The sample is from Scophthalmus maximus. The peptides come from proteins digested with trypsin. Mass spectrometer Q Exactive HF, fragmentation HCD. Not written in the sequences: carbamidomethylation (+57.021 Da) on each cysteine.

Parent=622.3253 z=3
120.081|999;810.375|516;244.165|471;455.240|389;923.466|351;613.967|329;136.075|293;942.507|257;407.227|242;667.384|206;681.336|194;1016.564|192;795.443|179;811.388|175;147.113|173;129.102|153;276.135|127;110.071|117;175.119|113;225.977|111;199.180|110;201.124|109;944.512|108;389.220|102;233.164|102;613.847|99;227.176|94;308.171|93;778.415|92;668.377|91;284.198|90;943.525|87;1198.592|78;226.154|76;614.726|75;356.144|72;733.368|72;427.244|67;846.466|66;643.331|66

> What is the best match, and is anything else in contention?
1. HGIFPEELFQFLYPK 99%

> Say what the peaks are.
mz,ion
120.081,Imm-F
810.375,b(7)
244.165,y(2)
455.240,b(4)
923.466,b(8)
136.075,Imm-Y
942.507,y(7)
407.227,y(3)
667.384,y(5)
681.336,b(6)
795.443,y(6)
147.113,y(1)
129.102,y(1)-18
276.135,int(FQ)
110.071,Imm-H
389.220,y(3)-18
308.171,b(3)
778.415,y(6)-17
1198.592,b(10)
226.154,y(2)-18
356.144,int(PEE)
427.244,a(4)

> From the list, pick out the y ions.
y1, y2, y3, y5, y6 and y7.

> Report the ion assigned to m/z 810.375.
The peak at m/z 810.375 is b(7): the first 7 residues (HGIFPEE), charge 1+.

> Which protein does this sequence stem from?
ATP synthase subunit b (atp5pb, A0A8D3B9J4), residues 48 to 62; the same sequence is also encoded elsewhere (other genes: 2).

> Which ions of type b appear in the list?
b3, b4, b6, b7, b8 and b10.